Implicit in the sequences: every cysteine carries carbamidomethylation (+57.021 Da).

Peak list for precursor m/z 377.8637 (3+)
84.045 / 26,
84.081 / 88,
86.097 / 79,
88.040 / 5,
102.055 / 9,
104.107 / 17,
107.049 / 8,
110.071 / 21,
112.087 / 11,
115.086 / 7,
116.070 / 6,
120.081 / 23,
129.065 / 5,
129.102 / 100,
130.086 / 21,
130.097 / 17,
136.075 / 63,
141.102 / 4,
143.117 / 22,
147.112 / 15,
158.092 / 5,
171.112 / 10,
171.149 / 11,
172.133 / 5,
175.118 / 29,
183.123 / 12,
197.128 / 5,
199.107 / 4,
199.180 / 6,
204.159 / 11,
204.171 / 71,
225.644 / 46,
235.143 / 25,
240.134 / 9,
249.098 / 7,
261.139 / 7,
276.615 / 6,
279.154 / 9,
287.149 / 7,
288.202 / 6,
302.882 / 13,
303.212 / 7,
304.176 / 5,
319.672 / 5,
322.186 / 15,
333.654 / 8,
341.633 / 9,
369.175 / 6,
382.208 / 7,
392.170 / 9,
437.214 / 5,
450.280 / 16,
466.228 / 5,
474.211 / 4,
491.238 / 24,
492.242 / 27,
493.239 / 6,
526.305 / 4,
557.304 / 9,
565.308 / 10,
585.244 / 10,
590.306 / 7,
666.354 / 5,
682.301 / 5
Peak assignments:
129.102,y1-H2O
84.081,imm K-NH3
225.644,y3++
84.045,a1
120.081,imm F
130.086,y1-NH3
450.280,y3
147.112,y1
112.087,imm R-NH3
565.308,y4
102.055,imm E
382.208,y6++
303.212,y2
369.175,b3
493.239,b8++
666.354,y5
682.301,b6
88.040,imm D
466.228,b4
Peptide matches:
* [-17.0265]-QEKPTDFRK (0.99)
Molecular formula: C50H78N14O16; Theoretical neutral mass: 1130.5720 Da; Explained intensity: 39%; Cleavages seen: 6 of 8; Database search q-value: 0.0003; Neutral mass: 1130.569 Da; Order taken from the database: Q1-K3

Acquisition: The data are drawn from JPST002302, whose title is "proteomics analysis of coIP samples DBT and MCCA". This one is from Mus musculus. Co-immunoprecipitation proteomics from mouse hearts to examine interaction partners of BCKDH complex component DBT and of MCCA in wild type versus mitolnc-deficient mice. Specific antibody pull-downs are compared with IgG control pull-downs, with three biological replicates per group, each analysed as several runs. Peptides were produced with trypsin as the protease. Spectra were acquired by HCD fragmentation; the instrument was Q Exactive.